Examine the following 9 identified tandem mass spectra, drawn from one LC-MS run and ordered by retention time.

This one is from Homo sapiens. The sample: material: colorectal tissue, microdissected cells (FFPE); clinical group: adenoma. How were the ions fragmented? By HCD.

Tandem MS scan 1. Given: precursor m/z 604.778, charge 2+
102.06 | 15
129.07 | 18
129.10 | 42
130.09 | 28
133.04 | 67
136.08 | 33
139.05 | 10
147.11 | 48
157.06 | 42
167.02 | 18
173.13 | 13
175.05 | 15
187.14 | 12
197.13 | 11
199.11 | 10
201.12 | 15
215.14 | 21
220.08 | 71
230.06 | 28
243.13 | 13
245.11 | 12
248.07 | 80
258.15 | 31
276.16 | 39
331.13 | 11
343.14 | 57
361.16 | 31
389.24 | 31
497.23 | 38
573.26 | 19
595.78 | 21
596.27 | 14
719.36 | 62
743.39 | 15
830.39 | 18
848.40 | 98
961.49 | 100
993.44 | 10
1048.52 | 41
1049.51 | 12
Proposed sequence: C[Carbamidomethyl]SLEDSQIEK (0.99)
Theoretical neutral mass: 1207.5391 Da; Species: Homo sapiens
Matched peaks: 102.06 imm E, 129.10 y1-H2O, 130.09 y1-NH3, 133.04 a1, 147.11 y1, 173.13 internal SL-CO, 201.12 internal SL, 215.14 internal LE-CO, 220.08 a2, 230.06 b2-H2O, 243.13 internal LE, 248.07 b2, 258.15 y2-H2O, 276.16 y2, 331.13 internal DSQ, 343.14 b3-H2O, 361.16 b3, 389.24 y3, 595.78 precursor-H2O^2, 596.27 precursor-NH3^2, 719.36 y6, 830.39 y7-H2O, 848.40 y7, 961.49 y8, 1048.52 y9

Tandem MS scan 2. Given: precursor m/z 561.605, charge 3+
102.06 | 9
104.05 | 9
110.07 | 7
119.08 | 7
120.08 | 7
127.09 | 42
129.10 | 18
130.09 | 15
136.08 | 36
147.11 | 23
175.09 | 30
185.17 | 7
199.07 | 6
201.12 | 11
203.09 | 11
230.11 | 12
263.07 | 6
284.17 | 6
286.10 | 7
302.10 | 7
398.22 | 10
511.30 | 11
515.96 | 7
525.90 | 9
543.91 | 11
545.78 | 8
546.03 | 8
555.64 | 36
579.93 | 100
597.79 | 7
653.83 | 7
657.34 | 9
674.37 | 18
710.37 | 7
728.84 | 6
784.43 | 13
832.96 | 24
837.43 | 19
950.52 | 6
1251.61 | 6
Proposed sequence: AMTQDGEIYYINHK (0.99)
Theoretical neutral mass: 1681.7770 Da; Species: Homo sapiens
Matched peaks: 102.06 imm E, 104.05 imm M, 110.07 imm H, 129.10 y1-H2O, 130.09 y1-NH3, 136.08 imm Y, 147.11 y1, 175.09 a2, 203.09 b2, 284.17 y2, 302.10 internal DGE, 398.22 y3, 511.30 y4, 657.34 y5-NH3, 674.37 y5, 837.43 y6, 950.52 y7, 1251.61 y10

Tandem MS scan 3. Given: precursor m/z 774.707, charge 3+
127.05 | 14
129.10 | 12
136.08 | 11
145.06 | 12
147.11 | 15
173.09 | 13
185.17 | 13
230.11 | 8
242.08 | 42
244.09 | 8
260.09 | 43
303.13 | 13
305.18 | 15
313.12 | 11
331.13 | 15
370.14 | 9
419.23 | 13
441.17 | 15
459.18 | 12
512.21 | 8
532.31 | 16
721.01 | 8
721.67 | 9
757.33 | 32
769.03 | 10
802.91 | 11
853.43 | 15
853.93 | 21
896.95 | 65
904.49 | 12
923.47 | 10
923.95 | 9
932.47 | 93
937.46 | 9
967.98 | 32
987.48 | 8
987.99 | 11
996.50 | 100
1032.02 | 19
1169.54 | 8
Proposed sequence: GSDAGAASTTARAEGDSWVLNGTK (0.99)
Theoretical neutral mass: 2321.0884 Da; Species: Homo sapiens
Matched peaks: 127.05 b2-H2O, 129.10 y1-H2O, 145.06 b2, 147.11 y1, 173.09 internal TA, 230.11 internal AAS, 242.08 b3-H2O, 244.09 internal DAG, 260.09 b3, 303.13 a4, 305.18 y3, 313.12 b4-H2O, 331.13 b4, 370.14 b5-H2O, 419.23 y4, 441.17 b6-H2O, 459.18 b6, 512.21 b7-H2O, 532.31 y5, 769.03 precursor-NH3^3, 802.91 y15^2, 853.43 y16^2, 853.93 y16^2 M+1, 896.95 y17^2, 904.49 y8, 923.47 y18-H2O^2, 923.95 y18-NH3^2, 932.47 y18^2, 967.98 y19^2, 987.99 y20-NH3^2, 996.50 y20^2, 1032.02 y21^2

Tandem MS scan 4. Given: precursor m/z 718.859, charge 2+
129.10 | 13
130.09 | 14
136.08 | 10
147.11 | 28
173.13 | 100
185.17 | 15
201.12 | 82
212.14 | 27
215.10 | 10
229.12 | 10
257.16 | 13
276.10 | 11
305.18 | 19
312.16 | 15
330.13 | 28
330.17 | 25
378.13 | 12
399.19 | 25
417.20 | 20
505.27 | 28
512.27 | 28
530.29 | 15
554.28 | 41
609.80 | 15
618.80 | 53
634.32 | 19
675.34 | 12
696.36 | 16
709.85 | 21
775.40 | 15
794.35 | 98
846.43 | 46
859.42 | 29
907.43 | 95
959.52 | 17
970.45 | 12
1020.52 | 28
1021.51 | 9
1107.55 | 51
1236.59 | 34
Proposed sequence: SLESLIC[Carbamidomethyl]ESRDK (0.99)
Theoretical neutral mass: 1435.6977 Da; Species: Homo sapiens
Matched peaks: 129.10 y1-H2O, 130.09 y1-NH3, 147.11 y1, 173.13 a2, 201.12 b2, 312.16 b3-H2O, 330.17 b3, 399.19 b4-H2O, 417.20 b4, 505.27 y4, 512.27 b5-H2O, 530.29 b5, 554.28 y9^2, 609.80 y10-H2O^2, 618.80 y10^2, 634.32 y5, 675.34 y11^2, 709.85 precursor-H2O^2, 794.35 y6, 907.43 y7, 1020.52 y8, 1107.55 y9, 1236.59 y10

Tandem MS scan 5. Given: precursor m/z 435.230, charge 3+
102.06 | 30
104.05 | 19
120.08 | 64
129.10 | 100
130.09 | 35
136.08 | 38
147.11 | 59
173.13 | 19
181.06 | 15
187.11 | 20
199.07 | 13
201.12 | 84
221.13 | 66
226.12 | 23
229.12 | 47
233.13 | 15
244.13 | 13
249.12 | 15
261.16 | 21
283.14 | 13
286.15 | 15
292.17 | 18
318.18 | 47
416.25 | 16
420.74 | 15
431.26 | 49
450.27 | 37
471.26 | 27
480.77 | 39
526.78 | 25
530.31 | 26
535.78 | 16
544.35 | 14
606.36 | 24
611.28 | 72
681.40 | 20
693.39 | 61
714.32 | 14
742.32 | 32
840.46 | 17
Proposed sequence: [Acetyl]-SDVERMILGNK (0.99)
Theoretical neutral mass: 1302.6602 Da; Species: Homo sapiens
Matched peaks: 102.06 a1, 104.05 imm M, 129.10 y1-H2O, 130.09 y1-NH3, 147.11 y1, 244.13 y2-NH3, 261.16 y2, 318.18 y3, 416.25 y7^2, 431.26 y4, 480.77 y8^2, 530.31 y9^2, 544.35 y5, 611.28 b5-H2O, 742.32 b6-H2O

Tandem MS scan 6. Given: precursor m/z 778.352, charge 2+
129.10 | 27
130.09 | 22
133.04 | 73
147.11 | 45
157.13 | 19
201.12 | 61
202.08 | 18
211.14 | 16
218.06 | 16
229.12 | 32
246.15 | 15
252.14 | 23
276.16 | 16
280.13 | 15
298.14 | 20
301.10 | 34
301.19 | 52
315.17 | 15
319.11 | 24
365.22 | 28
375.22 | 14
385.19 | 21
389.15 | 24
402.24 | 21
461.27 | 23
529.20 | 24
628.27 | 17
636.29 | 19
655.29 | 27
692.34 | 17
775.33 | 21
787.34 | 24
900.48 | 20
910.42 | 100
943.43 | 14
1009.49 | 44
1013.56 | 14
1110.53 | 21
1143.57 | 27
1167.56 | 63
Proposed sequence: DLC[Carbamidomethyl]GTVMSTTDVEK (0.90)
Theoretical neutral mass: 1554.6906 Da; Species: Homo sapiens
Matched peaks: 129.10 y1-H2O, 130.09 y1-NH3, 133.04 imm C(cam), 147.11 y1, 201.12 a2, 218.06 internal C[Carbamidomethyl]G, 229.12 b2, 276.16 y2, 301.10 internal C[Carbamidomethyl]GT-H2O, 319.11 internal C[Carbamidomethyl]GT, 375.22 y3, 389.15 b3, 529.20 b5-H2O, 628.27 b6-H2O, 655.29 y12-H2O^2, 692.34 y6, 910.42 y8, 1009.49 y9, 1110.53 y10, 1167.56 y11

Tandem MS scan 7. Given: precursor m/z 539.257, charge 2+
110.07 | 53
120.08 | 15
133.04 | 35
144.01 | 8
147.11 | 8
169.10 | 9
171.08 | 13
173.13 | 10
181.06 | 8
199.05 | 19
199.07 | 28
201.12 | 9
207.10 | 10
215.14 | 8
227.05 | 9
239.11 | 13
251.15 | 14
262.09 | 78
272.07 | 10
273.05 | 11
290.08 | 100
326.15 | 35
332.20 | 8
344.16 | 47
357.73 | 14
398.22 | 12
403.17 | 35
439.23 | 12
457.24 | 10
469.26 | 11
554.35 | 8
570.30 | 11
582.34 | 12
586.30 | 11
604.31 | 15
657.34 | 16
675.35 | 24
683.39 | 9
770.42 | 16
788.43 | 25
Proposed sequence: C[Carbamidomethyl]ELAFLHTS (0.99)
Theoretical neutral mass: 1076.4961 Da; Species: Homo sapiens
Matched peaks: 110.07 imm H, 120.08 imm F, 133.04 a1, 207.10 y2, 239.11 internal HT, 251.15 internal LH, 262.09 a2, 272.07 b2-H2O, 290.08 b2, 326.15 y3-H2O, 332.20 internal LAF, 344.16 y3, 398.22 internal FLH, 403.17 b3, 439.23 y4-H2O, 457.24 y4, 469.26 internal AFLH, 586.30 y5-H2O, 604.31 y5, 657.34 y6-H2O, 675.35 y6, 770.42 y7-H2O, 788.43 y7

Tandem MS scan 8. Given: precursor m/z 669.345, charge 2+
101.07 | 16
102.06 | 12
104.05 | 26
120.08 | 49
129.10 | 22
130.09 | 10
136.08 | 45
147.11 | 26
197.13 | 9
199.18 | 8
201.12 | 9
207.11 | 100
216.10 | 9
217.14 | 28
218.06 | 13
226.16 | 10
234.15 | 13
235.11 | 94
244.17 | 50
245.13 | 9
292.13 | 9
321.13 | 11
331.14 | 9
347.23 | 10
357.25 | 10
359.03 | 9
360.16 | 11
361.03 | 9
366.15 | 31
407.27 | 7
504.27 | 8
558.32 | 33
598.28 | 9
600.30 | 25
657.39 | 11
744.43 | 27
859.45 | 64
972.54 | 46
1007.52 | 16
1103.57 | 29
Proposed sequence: SFMLDSVGGSLPK (0.99)
Theoretical neutral mass: 1336.6697 Da; Species: Homo sapiens
Matched peaks: 104.05 imm M, 120.08 imm F, 129.10 y1-H2O, 130.09 y1-NH3, 147.11 y1, 201.12 internal SL, 207.11 a2, 217.14 internal ML-CO, 226.16 y2-H2O, 235.11 b2, 244.17 y2, 245.13 internal ML, 357.25 y3, 360.16 internal MLD, 366.15 b3, 558.32 y6, 657.39 y7, 744.43 y8, 859.45 y9, 972.54 y10, 1103.57 y11

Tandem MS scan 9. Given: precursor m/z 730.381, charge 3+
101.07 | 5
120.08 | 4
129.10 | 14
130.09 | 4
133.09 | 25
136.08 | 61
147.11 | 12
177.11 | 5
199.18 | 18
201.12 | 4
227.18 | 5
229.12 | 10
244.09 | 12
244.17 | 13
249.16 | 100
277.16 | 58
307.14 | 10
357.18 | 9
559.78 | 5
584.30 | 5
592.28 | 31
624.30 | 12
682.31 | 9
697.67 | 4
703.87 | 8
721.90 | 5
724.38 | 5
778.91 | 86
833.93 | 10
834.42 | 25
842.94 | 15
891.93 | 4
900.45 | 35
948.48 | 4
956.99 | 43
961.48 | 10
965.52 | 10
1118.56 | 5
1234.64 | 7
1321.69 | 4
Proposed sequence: YLLDQPVLEQRLEPSTC[Carbamidomethyl]K (0.99)
Theoretical neutral mass: 2188.1198 Da; Species: Homo sapiens
Matched peaks: 101.07 imm Q, 129.10 y1-H2O, 130.09 y1-NH3, 136.08 imm Y, 147.11 y1, 199.18 internal LL-CO, 201.12 internal LD-CO, 227.18 internal LL, 229.12 internal LD, 244.09 internal DQ, 249.16 a2, 277.16 b2, 307.14 y2, 357.18 internal LDQ, 559.78 y9^2, 592.28 y5, 624.30 y10^2, 724.38 precursor-H2O^3, 778.91 y13^2, 833.93 y14-H2O^2, 834.42 y14-NH3^2, 842.94 y14^2, 891.93 y15-NH3^2, 900.45 y15^2, 948.48 y16-NH3^2, 956.99 y16^2, 1118.56 y9